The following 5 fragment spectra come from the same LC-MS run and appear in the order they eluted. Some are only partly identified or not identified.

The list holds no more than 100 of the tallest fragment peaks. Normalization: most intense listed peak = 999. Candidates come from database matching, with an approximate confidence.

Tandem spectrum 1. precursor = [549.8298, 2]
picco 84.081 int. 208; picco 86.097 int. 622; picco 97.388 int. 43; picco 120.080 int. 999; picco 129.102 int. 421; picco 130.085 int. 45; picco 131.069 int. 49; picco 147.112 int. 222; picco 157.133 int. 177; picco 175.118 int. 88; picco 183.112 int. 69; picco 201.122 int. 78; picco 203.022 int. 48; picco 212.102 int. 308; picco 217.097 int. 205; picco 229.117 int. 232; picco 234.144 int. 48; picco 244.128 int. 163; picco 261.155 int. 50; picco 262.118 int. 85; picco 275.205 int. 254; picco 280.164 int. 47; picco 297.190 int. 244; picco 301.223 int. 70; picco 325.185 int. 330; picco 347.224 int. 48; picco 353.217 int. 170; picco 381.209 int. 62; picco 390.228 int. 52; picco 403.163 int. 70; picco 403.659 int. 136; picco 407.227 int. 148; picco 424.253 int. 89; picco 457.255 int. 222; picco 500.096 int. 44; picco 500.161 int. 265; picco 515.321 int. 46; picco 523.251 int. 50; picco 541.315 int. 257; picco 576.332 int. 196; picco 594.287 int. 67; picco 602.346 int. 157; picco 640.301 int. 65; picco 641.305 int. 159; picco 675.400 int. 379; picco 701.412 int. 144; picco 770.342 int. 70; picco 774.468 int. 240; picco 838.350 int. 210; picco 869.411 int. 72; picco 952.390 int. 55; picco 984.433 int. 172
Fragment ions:
147.11 → y1
275.21 → y2
390.23 → y3
576.33 → y5
675.40 → y6
774.47 → y7
212.10 → b2
325.19 → b3
424.25 → b4
129.10 → y1-H2O
130.09 → y1-NH3
407.23 → b4-NH3
297.19 → a3
541.32 → p-NH3 2+
84.08 → immonium K-NH3
86.10 → immonium L/I
Peptide matches: {"[Delta:H(2)C(2)]-QGLVVSVDKK": "fairly confident, 85%"}
Mods: an acetaldehyde adduct on the N-terminus
Monoisotopic mass: 1097.6445 Da
Bond coverage: 7 of 9
Protein match: Multiprotein-bridging factor 1 (MBF1, O14467)
Residues: 38-47

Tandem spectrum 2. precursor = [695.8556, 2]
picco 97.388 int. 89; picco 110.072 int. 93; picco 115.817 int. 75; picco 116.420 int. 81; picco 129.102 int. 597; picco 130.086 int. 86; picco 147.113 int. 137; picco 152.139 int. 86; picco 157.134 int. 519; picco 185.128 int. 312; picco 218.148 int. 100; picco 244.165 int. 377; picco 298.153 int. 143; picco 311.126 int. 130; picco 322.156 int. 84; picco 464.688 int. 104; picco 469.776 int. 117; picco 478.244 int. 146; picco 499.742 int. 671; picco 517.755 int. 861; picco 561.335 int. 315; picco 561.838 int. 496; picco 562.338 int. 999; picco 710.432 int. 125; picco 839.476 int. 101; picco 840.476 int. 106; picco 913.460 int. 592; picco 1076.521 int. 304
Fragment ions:
147.11 → y1
244.17 → y2
913.46 → y9
478.24 → b3
129.10 → y1-H2O
130.09 → y1-NH3
298.15 → b2-NH3
Peptide matches: {"KWYPSEDVAAPK": "fairly confident, 90%"}
Mods: none
Monoisotopic mass: 1389.6929 Da
Bond coverage: 3 of 11
Protein match: Large ribosomal subunit protein eL6B (RPL6B, P05739)
Residues: 8-19

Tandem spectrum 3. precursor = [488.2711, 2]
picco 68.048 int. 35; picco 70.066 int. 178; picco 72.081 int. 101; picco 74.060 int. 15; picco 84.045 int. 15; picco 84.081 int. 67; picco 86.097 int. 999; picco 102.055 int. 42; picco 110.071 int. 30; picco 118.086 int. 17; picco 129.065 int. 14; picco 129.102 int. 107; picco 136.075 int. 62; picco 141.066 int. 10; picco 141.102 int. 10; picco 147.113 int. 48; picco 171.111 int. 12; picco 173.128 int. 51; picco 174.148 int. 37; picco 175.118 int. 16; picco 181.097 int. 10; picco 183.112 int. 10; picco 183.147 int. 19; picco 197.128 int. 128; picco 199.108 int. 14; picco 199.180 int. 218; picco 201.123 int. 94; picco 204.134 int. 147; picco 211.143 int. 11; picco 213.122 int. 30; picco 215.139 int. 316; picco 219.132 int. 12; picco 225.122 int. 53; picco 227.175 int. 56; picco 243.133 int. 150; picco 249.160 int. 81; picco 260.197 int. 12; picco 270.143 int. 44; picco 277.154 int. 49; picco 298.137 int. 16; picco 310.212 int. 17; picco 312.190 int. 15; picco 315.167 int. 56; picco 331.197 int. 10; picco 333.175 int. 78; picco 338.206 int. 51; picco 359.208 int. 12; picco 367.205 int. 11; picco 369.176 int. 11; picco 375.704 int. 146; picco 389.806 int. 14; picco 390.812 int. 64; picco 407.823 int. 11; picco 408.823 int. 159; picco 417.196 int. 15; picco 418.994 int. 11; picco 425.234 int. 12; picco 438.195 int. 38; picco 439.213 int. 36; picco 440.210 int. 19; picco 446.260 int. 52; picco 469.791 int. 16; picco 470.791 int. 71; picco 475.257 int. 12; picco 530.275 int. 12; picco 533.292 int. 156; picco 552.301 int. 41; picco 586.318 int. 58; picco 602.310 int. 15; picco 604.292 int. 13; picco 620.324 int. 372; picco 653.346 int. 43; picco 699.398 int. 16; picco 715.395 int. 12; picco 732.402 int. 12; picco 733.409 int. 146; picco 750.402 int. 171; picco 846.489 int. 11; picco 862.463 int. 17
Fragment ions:
147.11 → y1
204.13 → y2
333.18 → y3
446.26 → y4
533.29 → y5
620.32 → y6
733.41 → y7
367.21 → y7 2+
846.49 → y8
243.13 → b2
530.28 → b5
129.10 → y1-H2O
315.17 → y3-H2O
602.31 → y6-H2O
715.40 → y7-H2O
225.12 → b2-H2O
338.21 → b3-H2O
425.23 → b4-H2O
102.06 → a1
215.14 → a2
173.13 → int(LS-CO)
183.11 → int(LS-H2O)
199.18 → int(LL-CO)
201.12 → int(LS)
227.18 → int(LL)
417.20 → int(SSLE)
84.05 → immonium E-H2O
84.08 → immonium K-NH3
86.10 → immonium L/I
Peptide matches: {"ELLSSLEGK": "confident, 99%"}
Mods: none
Monoisotopic mass: 974.5284 Da
Bond coverage: 8 of 8
Protein match: Large ribosomal subunit protein P2B (RPP2B, P02400)
Residues: 41-49

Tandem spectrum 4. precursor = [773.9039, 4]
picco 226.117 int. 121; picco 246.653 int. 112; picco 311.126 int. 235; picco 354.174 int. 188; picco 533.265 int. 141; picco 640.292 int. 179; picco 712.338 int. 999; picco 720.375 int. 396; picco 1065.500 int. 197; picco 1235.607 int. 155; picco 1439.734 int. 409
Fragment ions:
1439.73 → y14
720.38 → y14 2+
712.34 → b6
1065.50 → b9
533.27 → b9 2+
1235.61 → b11
226.12 → int(PQ)
354.17 → int(PQQ)
Peptide matches: {"RSSFAYPQQVAITTTPSSPNSSHVLLSSK isolated at M+2": "tentative, 60%"}

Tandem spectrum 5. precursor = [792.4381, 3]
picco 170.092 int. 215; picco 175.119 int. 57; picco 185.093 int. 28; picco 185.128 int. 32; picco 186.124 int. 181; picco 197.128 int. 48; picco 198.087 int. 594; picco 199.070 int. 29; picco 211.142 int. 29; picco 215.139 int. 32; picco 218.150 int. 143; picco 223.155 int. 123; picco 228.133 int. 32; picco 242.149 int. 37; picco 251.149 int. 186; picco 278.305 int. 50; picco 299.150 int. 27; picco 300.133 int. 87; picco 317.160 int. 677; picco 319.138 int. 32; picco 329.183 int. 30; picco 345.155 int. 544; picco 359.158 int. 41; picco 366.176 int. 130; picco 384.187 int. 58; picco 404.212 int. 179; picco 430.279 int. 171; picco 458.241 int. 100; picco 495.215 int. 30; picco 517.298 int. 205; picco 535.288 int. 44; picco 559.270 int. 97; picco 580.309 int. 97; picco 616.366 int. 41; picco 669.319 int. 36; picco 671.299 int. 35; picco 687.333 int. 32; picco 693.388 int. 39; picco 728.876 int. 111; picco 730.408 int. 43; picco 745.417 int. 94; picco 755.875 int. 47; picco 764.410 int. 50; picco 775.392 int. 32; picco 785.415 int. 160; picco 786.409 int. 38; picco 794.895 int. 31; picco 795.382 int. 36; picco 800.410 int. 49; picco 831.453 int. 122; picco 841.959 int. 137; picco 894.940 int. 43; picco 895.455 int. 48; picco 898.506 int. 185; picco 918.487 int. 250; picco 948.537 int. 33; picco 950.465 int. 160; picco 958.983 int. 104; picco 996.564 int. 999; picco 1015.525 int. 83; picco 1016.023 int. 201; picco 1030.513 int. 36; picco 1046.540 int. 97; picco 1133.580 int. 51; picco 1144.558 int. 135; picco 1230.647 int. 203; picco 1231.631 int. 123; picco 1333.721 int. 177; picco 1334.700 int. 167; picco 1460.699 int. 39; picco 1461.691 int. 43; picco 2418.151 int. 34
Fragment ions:
175.12 → y1
430.28 → y4
745.42 → y7
728.88 → y14 2+
785.42 → y15 2+
841.96 → y16 2+
898.51 → y17 2+
996.56 → y19 2+
199.07 → b2
384.19 → b4
580.31 → b6
693.39 → b7
366.18 → b4-H2O
242.15 → int(IGA)
Peptide matches: {"TN[Ammonia-loss]GKPVIIIGATNRPDSLDAALR": "doubtful, 35%"}

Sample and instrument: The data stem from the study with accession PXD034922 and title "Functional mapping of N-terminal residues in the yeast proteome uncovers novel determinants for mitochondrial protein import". Sample origin: Saccharomyces cerevisiae. The sample: strain: BY4741; material: cells; genotype: NAT3-protein A tagged; treatment: bait Nat3p (NatB); extract: IgG affinity purification of translating ribosomes (sel-TRAP). Enzymatic digestion was performed using trypsin. Acquisition: HCD on Q Exactive.